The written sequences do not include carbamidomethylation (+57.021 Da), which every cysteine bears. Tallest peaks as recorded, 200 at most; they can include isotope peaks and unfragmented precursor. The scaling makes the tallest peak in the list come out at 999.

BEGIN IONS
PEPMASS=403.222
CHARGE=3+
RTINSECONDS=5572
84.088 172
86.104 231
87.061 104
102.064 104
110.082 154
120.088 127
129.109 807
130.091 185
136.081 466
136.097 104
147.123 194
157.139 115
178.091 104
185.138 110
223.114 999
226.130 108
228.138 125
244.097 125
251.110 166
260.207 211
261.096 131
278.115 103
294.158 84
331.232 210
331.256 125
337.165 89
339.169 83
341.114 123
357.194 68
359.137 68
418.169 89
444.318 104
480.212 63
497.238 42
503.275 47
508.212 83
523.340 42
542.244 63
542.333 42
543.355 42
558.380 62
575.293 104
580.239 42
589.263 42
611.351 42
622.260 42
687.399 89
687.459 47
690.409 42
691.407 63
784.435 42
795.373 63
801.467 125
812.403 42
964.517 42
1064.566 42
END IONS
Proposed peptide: GVSYNENIALK
How sure: probable, 90%
Calculated monoisotopic mass: 1206.6245 Da | Share of listed intensity explained: 15% | Observed mass: 1206.644 Da | Order taken from the database: G1-S3, L10-K11
Annotated peaks: 260.207 (y2), 331.232 (y3), 130.091 (y1-NH3), 801.467 (y7), 444.318 (y4), 687.399 (y6), 558.380 (y5), 784.435 (y7-NH3), 964.517 (y8)

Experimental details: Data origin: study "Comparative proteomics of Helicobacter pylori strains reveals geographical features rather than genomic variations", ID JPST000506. The sample: organism: Helicobacter pylori. The enzyme used for digestion was trypsin.